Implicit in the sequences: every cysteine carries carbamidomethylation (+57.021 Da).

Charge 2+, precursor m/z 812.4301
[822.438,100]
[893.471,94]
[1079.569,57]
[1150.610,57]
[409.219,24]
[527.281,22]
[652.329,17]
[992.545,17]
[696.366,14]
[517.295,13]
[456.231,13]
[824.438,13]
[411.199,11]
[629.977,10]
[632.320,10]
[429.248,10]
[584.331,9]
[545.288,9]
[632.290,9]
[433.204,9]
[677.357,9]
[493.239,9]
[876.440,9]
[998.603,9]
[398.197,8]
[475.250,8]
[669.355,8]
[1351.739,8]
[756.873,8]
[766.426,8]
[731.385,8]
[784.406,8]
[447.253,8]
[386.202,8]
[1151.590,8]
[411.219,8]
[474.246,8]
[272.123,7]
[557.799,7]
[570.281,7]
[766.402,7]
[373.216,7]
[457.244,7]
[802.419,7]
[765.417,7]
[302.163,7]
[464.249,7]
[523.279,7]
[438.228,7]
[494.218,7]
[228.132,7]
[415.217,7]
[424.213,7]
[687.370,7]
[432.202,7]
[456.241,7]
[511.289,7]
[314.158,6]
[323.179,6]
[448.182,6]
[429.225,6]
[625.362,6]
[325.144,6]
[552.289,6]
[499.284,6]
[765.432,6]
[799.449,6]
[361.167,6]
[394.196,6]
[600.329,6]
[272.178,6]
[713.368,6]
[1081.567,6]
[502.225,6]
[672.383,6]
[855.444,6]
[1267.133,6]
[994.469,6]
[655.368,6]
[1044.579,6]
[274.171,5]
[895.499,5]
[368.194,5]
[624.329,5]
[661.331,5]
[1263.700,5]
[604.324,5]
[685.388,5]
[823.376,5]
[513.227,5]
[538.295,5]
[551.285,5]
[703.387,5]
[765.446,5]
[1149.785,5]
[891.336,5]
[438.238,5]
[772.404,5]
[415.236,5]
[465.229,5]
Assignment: ATTSIASVAGLTAAAYR
Confidence in the match: secure
Other contenders: none in contention
Modifications: none
Chemical formula: C70H118N20O24
Monoisotopic mass: 1622.8628 Da
Error: -10.5 ppm
Explained intensity: 50%
Cleavages seen: 10 of 16
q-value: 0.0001
Observed mass: 1622.846 Da
Stretches of unproven order: A1-S4, A15-R17
Marked peaks: 228.132 -> VAG internal, 361.167 -> b4, 409.219 -> y3, 438.238 -> y9-H2O++, 456.241 -> b5-H2O, 474.246 -> b5, 517.295 -> a6, 527.281 -> b6-H2O, 545.288 -> b6, 551.285 -> y5, 604.324 -> a7, 632.320 -> b7, 652.329 -> y6, 703.387 -> a8, 713.368 -> b8-H2O, 731.385 -> b8, 765.432 -> y7, 784.406 -> b9-H2O, 802.419 -> b9, 822.438 -> y8, 876.440 -> y9-NH3, 893.471 -> y9, 992.545 -> y10, 1079.569 -> y11, 1150.610 -> y12, 1263.700 -> y13

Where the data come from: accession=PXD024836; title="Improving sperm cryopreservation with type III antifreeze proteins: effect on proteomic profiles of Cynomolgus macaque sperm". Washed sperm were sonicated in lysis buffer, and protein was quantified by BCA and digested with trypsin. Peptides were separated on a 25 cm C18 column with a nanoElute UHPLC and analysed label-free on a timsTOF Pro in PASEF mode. Experimental condition: organism: Macaca fascicularis; material: sperm. The peptides come from proteins digested with trypsin. Instrument used: timsTOF Pro.